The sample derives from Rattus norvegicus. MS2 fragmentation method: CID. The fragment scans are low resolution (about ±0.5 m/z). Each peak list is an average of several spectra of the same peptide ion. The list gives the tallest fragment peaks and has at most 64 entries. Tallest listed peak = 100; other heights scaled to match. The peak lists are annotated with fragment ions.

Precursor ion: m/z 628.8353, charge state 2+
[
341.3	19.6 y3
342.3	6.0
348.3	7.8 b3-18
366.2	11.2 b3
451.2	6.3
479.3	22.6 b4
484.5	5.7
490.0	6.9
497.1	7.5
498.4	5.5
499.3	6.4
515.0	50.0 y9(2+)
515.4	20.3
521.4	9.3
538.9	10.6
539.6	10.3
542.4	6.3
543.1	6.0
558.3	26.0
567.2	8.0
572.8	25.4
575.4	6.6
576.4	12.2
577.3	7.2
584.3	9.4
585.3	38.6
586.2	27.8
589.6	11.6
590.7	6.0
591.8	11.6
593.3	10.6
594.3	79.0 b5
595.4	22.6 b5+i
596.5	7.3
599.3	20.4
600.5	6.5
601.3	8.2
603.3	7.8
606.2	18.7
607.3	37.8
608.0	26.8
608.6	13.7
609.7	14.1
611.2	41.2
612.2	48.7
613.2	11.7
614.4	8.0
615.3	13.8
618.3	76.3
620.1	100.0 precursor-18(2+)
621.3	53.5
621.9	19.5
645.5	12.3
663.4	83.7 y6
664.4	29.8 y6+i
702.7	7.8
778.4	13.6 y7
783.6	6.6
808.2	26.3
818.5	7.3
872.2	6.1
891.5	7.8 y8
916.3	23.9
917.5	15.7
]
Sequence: LDHLDPPQPPK, 99%
Mods: none
Monoisotopic mass: 1255.6561 Da
Share of listed intensity explained: 35%
Backbone bonds with an ion: 5 of 10
Order taken from the database: L1-D2, P6-Q8, P9-K11